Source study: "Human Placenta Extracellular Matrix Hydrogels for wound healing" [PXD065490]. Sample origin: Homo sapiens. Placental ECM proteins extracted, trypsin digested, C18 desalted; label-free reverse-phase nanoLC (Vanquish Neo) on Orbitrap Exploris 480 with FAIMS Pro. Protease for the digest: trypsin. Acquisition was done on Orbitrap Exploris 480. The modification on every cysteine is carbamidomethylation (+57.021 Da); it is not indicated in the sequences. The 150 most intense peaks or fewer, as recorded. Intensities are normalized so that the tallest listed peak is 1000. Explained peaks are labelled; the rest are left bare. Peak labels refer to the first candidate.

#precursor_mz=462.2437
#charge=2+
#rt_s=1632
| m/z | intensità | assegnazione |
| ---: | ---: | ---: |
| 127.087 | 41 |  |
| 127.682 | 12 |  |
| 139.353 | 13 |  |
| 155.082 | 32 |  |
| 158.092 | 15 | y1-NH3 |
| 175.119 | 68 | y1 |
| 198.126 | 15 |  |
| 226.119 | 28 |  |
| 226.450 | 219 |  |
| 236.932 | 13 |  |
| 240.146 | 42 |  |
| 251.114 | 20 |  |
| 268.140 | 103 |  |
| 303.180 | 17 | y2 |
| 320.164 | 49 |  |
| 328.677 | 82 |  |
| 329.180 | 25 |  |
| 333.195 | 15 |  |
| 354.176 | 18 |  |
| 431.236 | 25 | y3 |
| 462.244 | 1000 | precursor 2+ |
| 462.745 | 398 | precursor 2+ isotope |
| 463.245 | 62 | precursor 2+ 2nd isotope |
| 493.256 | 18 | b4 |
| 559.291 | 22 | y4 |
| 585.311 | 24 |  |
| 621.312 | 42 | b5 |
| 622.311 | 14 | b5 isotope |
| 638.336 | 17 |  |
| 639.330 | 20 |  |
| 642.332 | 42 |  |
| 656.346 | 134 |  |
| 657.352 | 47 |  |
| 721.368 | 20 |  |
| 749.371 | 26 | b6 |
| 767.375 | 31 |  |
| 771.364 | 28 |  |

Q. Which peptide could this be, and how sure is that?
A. VQHQQQR (90%)

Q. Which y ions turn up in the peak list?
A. y1, y2, y3 and y4.